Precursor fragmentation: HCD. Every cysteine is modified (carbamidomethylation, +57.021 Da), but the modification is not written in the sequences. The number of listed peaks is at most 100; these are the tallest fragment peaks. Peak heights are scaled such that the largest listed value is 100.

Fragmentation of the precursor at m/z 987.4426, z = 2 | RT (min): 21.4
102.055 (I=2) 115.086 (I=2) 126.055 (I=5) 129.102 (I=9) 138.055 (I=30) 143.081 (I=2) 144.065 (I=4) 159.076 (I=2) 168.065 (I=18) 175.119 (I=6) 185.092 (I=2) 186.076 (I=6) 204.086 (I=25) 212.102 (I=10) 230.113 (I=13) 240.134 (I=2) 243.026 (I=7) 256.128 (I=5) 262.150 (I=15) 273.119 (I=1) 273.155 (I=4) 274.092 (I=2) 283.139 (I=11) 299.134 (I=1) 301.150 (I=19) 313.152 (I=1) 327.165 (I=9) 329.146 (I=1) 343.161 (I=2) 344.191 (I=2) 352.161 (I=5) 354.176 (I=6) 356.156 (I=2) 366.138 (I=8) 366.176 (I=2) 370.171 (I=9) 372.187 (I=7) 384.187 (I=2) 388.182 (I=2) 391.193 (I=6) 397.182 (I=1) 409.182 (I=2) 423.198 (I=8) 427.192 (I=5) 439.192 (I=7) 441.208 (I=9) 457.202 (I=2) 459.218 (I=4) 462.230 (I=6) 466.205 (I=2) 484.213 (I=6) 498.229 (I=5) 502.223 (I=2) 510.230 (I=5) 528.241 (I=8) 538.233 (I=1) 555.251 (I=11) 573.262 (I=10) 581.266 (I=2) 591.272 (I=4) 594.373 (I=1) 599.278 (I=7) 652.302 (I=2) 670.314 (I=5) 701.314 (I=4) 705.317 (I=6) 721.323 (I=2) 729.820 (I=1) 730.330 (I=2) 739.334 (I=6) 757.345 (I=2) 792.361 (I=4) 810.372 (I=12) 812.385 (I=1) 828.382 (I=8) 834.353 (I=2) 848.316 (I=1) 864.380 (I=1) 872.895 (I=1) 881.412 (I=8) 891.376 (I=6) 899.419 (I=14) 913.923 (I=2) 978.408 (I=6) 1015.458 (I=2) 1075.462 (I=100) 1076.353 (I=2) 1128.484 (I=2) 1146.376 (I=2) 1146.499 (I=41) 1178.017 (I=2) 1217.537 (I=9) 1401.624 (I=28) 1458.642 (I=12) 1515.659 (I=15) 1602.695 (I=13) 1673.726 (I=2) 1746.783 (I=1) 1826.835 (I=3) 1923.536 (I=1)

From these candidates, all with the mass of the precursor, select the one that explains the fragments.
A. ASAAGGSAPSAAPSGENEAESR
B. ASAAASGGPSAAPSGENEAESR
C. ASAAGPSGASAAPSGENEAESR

B fits best. Counting the matched b and y ions gives 25 for A, 30 for B and 22 for C.

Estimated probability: 99%
Explained peaks: 102.055 = E immonium; 115.086 = internal-AA-CO; 143.081 = internal-AA; 159.076 = b2; 175.119 = y1; 185.092 = internal-PS; 212.102 = b3-H2O; 230.113 = b3; 240.134 = internal-AAP; 256.128 = internal-PSA; 262.150 = y2; 273.119 = internal-ASGG; 273.155 = a4; 283.139 = b4-H2O; 299.134 = internal-SGGP; 301.150 = b4; 313.152 = internal-GPSA; 327.165 = internal-PSAA; 344.191 = a5; 354.176 = b5-H2O; 372.187 = b5; 391.193 = y3; 441.208 = b6-H2O; 459.218 = b6; 462.230 = y4; 498.229 = b7-H2O; 555.251 = b8-H2O; 573.262 = b8; 591.272 = y5; 652.302 = b9-H2O; 670.314 = b9; 701.314 = y14^2; 705.317 = y6; 729.820 = y15^2; 739.334 = b10-H2O; 757.345 = b10; 810.372 = b11-H2O; 828.382 = b11; 834.353 = y7; 864.380 = y19-NH3^2; 872.895 = y19^2; 881.412 = b12-H2O; 891.376 = y8; 899.419 = b12; 978.408 = y9; 1075.462 = y10; 1128.484 = y11-H2O; 1146.499 = y11; 1217.537 = y12; 1401.624 = y14; 1458.642 = y15; 1515.659 = y16; 1602.695 = y17; 1673.726 = y18